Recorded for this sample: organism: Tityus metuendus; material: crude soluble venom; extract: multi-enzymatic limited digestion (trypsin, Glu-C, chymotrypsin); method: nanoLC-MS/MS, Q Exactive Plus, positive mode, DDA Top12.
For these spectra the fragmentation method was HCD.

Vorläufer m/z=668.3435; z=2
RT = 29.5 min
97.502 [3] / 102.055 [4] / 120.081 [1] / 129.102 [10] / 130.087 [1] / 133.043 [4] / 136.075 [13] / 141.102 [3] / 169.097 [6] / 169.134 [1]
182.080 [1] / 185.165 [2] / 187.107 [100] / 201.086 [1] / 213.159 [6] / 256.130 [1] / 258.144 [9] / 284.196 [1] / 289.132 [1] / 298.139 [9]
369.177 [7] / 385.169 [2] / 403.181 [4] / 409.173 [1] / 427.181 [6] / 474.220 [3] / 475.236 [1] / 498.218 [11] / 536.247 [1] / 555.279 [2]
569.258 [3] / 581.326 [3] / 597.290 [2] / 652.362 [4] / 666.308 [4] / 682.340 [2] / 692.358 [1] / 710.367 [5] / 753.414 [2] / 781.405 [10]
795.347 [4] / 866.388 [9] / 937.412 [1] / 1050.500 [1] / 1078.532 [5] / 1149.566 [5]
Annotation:
187.11  y_2 +PA
258.14  y_3 +A
555.28  y_6 +PAE
213.16  b_2 +VL
284.20  b_3 +A
581.33  b_6 +PAE
710.37  b_7 +E
781.41  b_8 +A
1078.53  b_11 +PAE
1149.57  b_12 +A
169.10  y_2-H2O
369.18  y_4-H2O
866.39  y_9-H2O
937.41  y_10-H2O
692.36  b_7-H2O
185.17  a_2
753.41  a_8
201.09  AE internal
298.14  PAE internal
427.18  PAEE internal
498.22  PAEEA internal
102.06  imm. E
Peptide candidates:
#1 VLAPAEEAPAEAPA	high, 99%
Theoretical neutral mass: 1334.6718 Da | Precursor mass error: +0.5 ppm | Intensity explained: 74% | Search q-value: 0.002 | Observed mass: 1334.672 Da | Residues whose order the peaks leave open: V1-L2, P4-E6, P9-E11, P13-A14